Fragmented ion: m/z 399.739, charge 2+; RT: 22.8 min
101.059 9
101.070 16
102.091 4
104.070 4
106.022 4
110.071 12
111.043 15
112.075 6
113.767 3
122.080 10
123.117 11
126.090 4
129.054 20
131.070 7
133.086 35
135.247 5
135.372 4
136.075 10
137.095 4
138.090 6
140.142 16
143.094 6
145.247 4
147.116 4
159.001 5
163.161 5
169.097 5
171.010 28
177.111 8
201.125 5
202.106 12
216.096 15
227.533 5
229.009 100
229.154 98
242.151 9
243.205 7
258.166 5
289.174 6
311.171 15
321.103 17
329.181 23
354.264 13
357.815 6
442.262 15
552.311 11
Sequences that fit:
  QSLLQPL (85%)
  none of these (15%)
Mods: none; Calculated mass: 797.4647 Da; Bonds covered: 4 of 6; Order not fixed by the main ion series: Q1-S2, P6-L7
Matched peaks:
229.154  y2+
329.181  b3+
101.070  a1+
216.096  b2+
311.171  b3-H2O+
442.262  b4+
552.311  b5-H2O+

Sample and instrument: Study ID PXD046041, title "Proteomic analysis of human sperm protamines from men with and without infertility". The origin of the sample is Homo sapiens. Recorded for this sample: material: sperm; extract: acid-extracted protamines, gel bands of protamine 1 and 2. Cleavage enzyme: chymotrypsin. What were the spectra measured on? Orbitrap Fusion Lumos.